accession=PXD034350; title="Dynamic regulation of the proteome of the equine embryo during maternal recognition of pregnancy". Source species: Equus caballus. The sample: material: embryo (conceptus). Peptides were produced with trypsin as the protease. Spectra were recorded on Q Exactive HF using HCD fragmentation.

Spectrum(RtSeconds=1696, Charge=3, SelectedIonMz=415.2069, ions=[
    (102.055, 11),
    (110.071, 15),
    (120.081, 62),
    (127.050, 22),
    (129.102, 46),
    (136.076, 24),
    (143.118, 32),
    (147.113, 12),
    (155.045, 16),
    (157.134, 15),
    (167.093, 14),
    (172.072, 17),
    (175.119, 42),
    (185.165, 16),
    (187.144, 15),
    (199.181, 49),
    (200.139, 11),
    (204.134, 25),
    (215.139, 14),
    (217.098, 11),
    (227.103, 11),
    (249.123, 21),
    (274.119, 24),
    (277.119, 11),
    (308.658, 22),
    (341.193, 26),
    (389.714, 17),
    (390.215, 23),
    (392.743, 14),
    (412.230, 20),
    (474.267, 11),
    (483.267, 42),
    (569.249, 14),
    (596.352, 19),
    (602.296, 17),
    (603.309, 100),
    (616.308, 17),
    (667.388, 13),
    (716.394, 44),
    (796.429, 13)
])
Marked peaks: 147.113 is y1 +K | 341.193 is y2 +H[Carbamidomethyl] | 412.230 is y3 +A | 483.267 is y4 +A | 596.352 is y5 +L | 667.388 is y6 +A | 796.429 is y7 +E | 172.072 is b2 +GN | 129.102 is y1-H2O | 389.714 is y7-H2O^2 | 155.045 is b2-NH3 | 102.055 is immonium E | 110.071 is immonium H | 120.081 is immonium F
Candidates, best first:
1. GNFEEALAAH[Carbamidomethyl]K 75%
2. something unlisted 25%
Observed mass: 1242.599 Da